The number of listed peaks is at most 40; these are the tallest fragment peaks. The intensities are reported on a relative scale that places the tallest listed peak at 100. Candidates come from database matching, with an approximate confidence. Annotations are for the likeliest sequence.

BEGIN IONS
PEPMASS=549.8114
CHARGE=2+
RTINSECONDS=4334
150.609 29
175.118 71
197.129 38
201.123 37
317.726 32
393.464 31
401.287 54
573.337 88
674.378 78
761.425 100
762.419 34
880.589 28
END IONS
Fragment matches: 175.118 -> y1 +R, 401.287 -> y3 +LL, 573.337 -> y5 +GD, 674.378 -> y6 +T, 761.425 -> y7 +S, 197.129 -> a2, 201.123 -> internal LS
Candidate sequences:
  (-17.03)-QILSTGDLLR, confident
Modifications: cyclisation to pyroglutamate on the N-terminus
Mass error: +0.2 ppm
Matched intensity: 75%
Backbone bonds with an ion: 5 of 9
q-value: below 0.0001
From protein: Chaperone MoxR1 (moxR1, Q79FN7)
Position in protein: 231-240
Organism: Mycobacterium tuberculosis
Observed mass: 1097.608 Da
Residues whose order the peaks leave open: Q1-L3, G6-D7

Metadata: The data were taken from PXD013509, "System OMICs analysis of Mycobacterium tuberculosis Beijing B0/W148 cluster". The sample under study is from Mycobacterium tuberculosis. Sample conditions: material: cells; medium: Middlebrook 7H9 with OADC; extract: whole-cell lysate, in-gel trypsin digest. The proteins had been digested by trypsin. These spectra were measured on Q Exactive.